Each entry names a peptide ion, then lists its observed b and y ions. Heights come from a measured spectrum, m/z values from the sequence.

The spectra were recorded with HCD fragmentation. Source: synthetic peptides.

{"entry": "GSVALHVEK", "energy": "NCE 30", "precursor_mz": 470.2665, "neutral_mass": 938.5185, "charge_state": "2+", "productMz": [145.061,147.113,244.129,276.155,313.187,315.166,348.706,375.224,398.240,441.756,512.283,625.367,664.378,696.404,793.420,795.472], "ab": [16,49,18,9,6,18,10,17,35,20,40,49,7,100,10,22], "annotation": ["b2","y1","b3","y2","y5^2","b4","y6^2","y3","y7^2","y8^2","y4","y5","b7","y6","b8","y7"]}

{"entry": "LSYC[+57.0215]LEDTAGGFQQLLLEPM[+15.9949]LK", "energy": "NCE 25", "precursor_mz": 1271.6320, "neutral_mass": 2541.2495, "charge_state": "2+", "productMz": [504.285,524.217,633.328,746.412,766.344,859.496,881.371,972.580,982.419,1053.456,1100.638,1228.697,1314.567,1432.787,1442.626,1489.808,1560.845,1661.893,1683.768,1776.920,1796.852,1905.963], "ab": [100,5,39,26,4,19,6,7,4,6,6,12,5,14,5,38,21,11,12,10,7,5], "annotation": ["y4","b4","y5","y6","b6","y7","b7","y8","b8","b9","y9","y10","b12","y12","b13","y13","y14","y15","b15","y16","b16","y17"]}

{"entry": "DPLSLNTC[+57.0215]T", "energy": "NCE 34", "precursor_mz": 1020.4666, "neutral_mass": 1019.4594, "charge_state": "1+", "productMz": [213.087,280.096,326.171,381.144,413.203,495.187,526.287,608.271,640.330,695.303,741.378,901.408,905.440], "ab": [46,54,77,19,100,7,24,2,22,1,15,1,1], "annotation": ["b2","y2","b3","y3","b4","y4","b5","y5","b6","y6","b7","b8","y8"]}

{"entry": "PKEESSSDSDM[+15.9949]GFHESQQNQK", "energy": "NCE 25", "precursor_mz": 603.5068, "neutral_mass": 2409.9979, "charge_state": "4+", "productMz": [147.113,226.155,286.140,329.656,373.172,430.685,450.535,474.201,484.240,488.877,499.736,517.273,517.888,531.715,556.230,571.272,573.270,585.241,601.781,614.252,658.304,675.299,732.363,732.812,745.336,771.989,776.328,833.842,860.363,877.358,920.874], "ab": [3,3,8,16,6,74,5,10,6,5,6,4,28,18,7,16,5,24,34,8,21,48,6,50,15,7,100,79,15,41,9], "annotation": ["y1","b2","b5^2","b6^2","b7^2","b8^2","y11^3","b9^2","b4","y12^3","y8^2","y4","y13^3","b10^2","y14^3","b5","y9^2","y15^3","y10^2","y16^3","b6","y11^2","y6","y12^2","b7","y20^3","y13^2","y14^2","b8","y15^2","y16^2"]}

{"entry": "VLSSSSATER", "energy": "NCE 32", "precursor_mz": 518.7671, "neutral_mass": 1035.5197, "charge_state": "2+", "productMz": [175.119,213.160,300.192,304.162,325.659,369.175,405.209,412.691,469.233,476.246,563.278,650.310,737.342,824.374,937.458], "ab": [3,20,3,1,1,1,2,1,1,3,7,11,16,100,9], "annotation": ["y1","b2","b3","y2","y6^2","y7^2","y3","y8^2","y9^2","y4","y5","y6","y7","y8","y9"]}